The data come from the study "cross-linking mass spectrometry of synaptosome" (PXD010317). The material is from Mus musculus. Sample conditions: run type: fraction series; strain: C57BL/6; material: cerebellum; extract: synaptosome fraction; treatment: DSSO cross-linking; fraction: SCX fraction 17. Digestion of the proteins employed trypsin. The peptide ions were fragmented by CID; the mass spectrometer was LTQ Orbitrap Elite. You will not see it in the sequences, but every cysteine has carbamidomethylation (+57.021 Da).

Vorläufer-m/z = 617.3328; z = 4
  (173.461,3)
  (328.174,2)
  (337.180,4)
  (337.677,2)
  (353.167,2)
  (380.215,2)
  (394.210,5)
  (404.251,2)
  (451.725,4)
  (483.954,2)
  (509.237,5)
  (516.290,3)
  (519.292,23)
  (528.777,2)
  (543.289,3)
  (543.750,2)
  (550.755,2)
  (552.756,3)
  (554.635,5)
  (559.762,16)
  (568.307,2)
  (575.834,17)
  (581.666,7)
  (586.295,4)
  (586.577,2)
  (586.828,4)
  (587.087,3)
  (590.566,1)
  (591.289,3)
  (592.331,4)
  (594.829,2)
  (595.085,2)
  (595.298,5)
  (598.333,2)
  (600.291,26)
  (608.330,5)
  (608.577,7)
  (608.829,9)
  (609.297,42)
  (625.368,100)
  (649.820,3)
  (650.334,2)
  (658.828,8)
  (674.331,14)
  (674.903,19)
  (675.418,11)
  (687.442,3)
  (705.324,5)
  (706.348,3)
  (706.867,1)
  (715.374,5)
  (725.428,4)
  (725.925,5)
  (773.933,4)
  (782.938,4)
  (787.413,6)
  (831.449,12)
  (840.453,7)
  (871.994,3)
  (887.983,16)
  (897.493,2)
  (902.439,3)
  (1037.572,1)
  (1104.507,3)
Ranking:
  LRDSAMIDDTVVIPSHQVSALAK | 90%
Mods: none
Molecular formula: C106H180N30O35S
Matched intensity: 75%
Bond coverage: 9 of 22
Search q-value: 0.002
From protein: Ankyrin-2 (Ank2, Q8C8R3)
Organism: Mus musculus
Observed mass: 2465.302 Da
Specificity: one end was not made by the enzyme
Explained peaks:
y10 1037.572
y10²⁺ 519.292
y11²⁺ 575.834
y12²⁺ 625.368
y13²⁺ 674.903
y14²⁺ 725.428
y14³⁺ 483.954
y15²⁺ 782.938
y16²⁺ 840.453
y17³⁺ 598.333
b5 543.289
b6 674.331
b7 787.413
b7²⁺ 394.210
b8 902.439
b8²⁺ 451.725
b9²⁺ 509.237
b10²⁺ 559.762
b11²⁺ 609.297
b12²⁺ 658.828
b13²⁺ 715.374
y15-H2O²⁺ 773.933
y16-H2O²⁺ 831.449
y17-H2O²⁺ 887.983
b10-H2O²⁺ 550.755
b11-H2O²⁺ 600.291
b12-H2O²⁺ 649.820
b13-NH3²⁺ 706.867
y14²⁺+i 725.925